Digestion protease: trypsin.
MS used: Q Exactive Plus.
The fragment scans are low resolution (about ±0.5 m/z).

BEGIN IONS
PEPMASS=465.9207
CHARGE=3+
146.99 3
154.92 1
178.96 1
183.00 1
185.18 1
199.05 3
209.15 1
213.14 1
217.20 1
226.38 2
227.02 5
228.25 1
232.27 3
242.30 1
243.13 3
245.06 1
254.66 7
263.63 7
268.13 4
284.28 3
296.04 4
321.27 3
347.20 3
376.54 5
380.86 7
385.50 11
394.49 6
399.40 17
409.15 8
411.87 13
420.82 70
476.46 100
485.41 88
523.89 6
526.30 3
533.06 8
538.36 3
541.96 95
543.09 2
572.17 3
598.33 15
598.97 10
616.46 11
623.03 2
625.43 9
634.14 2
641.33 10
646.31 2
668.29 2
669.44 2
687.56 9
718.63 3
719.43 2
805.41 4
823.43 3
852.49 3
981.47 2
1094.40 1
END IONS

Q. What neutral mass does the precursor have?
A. By the relation M = (m/z − 1.00728) × 3, M is 1394.740 Da.

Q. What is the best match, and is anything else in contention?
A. {"EALLEAKDEIHK": "99%"}

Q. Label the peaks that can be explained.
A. y1 146.99; y2 284.28; y3^2 199.05; y4 526.30; y4^2 263.63; y5 641.33; y5^2 321.27; y6^2 385.50; y7^2 420.82; y8^2 485.41; y9^2 541.96; y10^2 598.33; b11^2 625.43; y7-NH3 823.43; y8-H2O^2 476.46; y9-H2O^2 533.06; b4-H2O 409.15; b5-H2O 538.36; b8-H2O 852.49; b9-H2O 981.47; b11-H2O^2 616.46; y10^3 or a4 399.40

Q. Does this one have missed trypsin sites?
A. Yes; the enzyme missed 1, after K7.

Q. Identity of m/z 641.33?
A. The peak at m/z 641.33 comes from y5, that is, the last 5 residues (DEIHK), charge 1+.

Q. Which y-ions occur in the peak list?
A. y1, y2, y3, y4, y5, y6, y7, y8, y9 and y10.